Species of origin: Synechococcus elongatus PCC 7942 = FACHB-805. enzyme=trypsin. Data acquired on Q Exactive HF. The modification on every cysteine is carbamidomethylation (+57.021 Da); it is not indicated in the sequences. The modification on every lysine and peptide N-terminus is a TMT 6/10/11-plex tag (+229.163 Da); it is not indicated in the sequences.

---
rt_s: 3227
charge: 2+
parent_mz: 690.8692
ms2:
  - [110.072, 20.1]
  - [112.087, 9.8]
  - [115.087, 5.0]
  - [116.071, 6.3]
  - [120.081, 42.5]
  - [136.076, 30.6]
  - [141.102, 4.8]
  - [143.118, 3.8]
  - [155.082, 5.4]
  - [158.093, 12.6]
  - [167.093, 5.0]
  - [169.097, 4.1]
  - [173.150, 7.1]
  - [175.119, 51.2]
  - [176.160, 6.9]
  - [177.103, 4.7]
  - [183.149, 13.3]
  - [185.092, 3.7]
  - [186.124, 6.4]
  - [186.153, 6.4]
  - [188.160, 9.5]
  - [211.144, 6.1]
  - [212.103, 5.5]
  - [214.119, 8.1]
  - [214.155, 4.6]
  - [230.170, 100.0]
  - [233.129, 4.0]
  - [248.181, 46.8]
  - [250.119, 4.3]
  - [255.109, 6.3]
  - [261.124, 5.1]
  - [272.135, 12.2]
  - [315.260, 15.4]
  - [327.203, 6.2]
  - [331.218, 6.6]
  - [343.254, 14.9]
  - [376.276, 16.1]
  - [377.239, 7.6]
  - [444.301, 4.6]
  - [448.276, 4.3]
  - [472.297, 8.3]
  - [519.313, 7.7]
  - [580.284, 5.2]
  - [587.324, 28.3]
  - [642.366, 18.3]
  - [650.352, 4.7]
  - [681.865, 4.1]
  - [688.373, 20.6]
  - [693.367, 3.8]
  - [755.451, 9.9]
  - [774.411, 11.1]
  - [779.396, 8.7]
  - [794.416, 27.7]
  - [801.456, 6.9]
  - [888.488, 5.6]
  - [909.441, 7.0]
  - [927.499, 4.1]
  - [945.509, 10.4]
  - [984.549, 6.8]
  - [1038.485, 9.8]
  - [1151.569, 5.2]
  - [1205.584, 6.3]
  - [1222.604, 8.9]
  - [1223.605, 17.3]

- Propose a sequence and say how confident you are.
  LEDTISGFNR
Conf.: 99%

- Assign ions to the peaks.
  112.087: immonium R-NH3
120.081: immonium F
158.093: y1-NH3
175.119: y1
230.170: intact tag
272.135: y2-NH3
315.260: a1
343.254: b1
444.301: a2
472.297: b2
580.284: y5
587.324: b3
681.865: parent-H2O(2+)
688.373: b4
693.367: y6
794.416: y7
801.456: b5
888.488: b6
909.441: y8
927.499: b7-H2O
945.509: b7
1038.485: y9

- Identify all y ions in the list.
  y1, y5, y6, y7, y8 and y9.